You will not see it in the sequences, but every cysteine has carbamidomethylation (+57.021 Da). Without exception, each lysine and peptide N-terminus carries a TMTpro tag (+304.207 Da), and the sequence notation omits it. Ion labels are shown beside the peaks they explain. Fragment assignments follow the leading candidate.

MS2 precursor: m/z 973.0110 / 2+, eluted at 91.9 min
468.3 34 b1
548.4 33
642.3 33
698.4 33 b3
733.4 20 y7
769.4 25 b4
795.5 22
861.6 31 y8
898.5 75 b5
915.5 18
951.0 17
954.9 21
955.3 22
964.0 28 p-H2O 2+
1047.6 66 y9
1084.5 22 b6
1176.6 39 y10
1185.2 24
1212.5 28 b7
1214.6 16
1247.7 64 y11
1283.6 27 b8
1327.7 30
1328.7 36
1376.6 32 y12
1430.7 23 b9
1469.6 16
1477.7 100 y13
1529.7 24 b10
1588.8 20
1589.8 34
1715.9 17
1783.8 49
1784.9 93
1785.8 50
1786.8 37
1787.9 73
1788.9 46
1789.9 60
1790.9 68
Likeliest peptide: YTEAEWQAFVLGAR
Confidence: 0.99
Intensity explained: 44%; Bonds covered: 10 of 13; Source protein: Putative BldB protein (KY5_5863c, A0A291QGP6); Position in protein: 67-80; Organism: Streptomyces formicae; Precursor neutral mass: 1944.007 Da; Residues whose order the peaks leave open: L11-R14

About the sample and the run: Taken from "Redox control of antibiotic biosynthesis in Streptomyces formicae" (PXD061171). The biological material was derived from Streptomyces formicae. The sample: material: whole-cell biomass; medium: SFM agar; time: 5 days growth. Proteins were proteolysed with trypsin. Fragmentation was carried out by CID, with Orbitrap Eclipse as the instrument. Fragment tolerance: 0.5 m/z.